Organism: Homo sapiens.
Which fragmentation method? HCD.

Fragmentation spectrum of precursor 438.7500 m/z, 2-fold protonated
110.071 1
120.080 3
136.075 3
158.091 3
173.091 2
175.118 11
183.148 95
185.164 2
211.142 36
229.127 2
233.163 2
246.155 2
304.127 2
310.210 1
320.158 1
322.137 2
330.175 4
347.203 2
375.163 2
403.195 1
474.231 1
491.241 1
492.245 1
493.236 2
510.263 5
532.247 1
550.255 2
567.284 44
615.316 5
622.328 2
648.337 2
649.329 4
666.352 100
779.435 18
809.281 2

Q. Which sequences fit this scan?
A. PIVGYTAR
Est. probability: 90%

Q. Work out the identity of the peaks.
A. 136.075 immonium Y, 158.091 y(1)-NH3, 173.091 internal TA, 175.118 y(1), 183.148 a(2), 211.142 b(2), 229.127 y(2)-NH3, 246.155 y(2), 304.127 internal GYT-H2O, 310.210 b(3), 320.158 internal VGY, 322.137 internal GYT, 330.175 y(3)-NH3, 347.203 y(3), 493.236 y(4)-NH3, 510.263 y(4), 550.255 y(5)-NH3, 567.284 y(5), 648.337 y(6)-H2O, 649.329 y(6)-NH3, 666.352 y(6), 779.435 y(7)

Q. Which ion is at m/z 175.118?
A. Identity of m/z 175.118: y(1) - the last residue (R), charge 1+.

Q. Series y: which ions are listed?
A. y1, y2, y3, y4, y5, y6 and y7.

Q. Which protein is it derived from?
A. Neudesin (NENF, Q9UMX5), residues 138 to 145.